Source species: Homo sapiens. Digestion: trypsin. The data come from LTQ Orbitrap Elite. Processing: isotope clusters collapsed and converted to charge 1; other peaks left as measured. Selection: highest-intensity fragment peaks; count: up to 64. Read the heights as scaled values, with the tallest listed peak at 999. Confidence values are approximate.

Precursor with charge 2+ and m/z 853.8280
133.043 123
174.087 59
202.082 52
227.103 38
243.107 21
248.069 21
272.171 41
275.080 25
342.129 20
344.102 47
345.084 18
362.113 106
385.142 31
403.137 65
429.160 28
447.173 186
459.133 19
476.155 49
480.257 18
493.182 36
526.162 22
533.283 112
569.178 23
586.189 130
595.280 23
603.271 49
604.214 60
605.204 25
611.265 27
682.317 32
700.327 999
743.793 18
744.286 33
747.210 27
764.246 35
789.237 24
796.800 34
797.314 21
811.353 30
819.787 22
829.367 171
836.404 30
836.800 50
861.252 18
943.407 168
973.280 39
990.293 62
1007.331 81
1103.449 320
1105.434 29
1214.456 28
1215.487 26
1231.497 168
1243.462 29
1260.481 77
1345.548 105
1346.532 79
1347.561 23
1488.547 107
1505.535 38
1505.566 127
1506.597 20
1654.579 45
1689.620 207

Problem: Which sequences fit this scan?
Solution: NSC(cam)NQC(cam)NEPRPEDS (99%)

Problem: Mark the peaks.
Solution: y4 447.173, y5 603.271, y6 700.327, y7 829.367, y8 943.407, y9 1103.449, y10 1231.497, y11 1345.548, y12 1505.566, y13^2+ 796.800, b2 202.082, b3 362.113, b4 476.155, b5 604.214, b6 764.246, b8 1007.331, b10 1260.481, b12^2+ 743.793, y4-18 429.160, y6-18 682.317, y7-18 811.353, y12-17 1488.547, y12-18^2+ 744.286, b3-18 344.102, b3-17 345.084, b4-17 459.133, b6-17 747.210, b7-17 861.252, b8-17 990.293, b10-17 1243.462, a2 174.087, internal EP 227.103, internal NQ 243.107, internal SC(cam) 248.069, internal C(cam)N 275.080, internal PED 342.129, internal C(cam)NQ 403.137, internal EPRP 480.257, internal PRPED 595.280, imm. C(cam) 133.043

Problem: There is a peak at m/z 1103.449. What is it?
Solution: The peak at m/z 1103.449 belongs to y9, i.e. the last 9 residues (CNEPRPEDS), charge 1+.

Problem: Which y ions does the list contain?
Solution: y4, y5, y6, y7, y8, y9, y10, y11, y12 and y13.

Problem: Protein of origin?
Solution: TATA-binding protein-associated factor 2N (TAF15, Q92804), residues 374 to 387.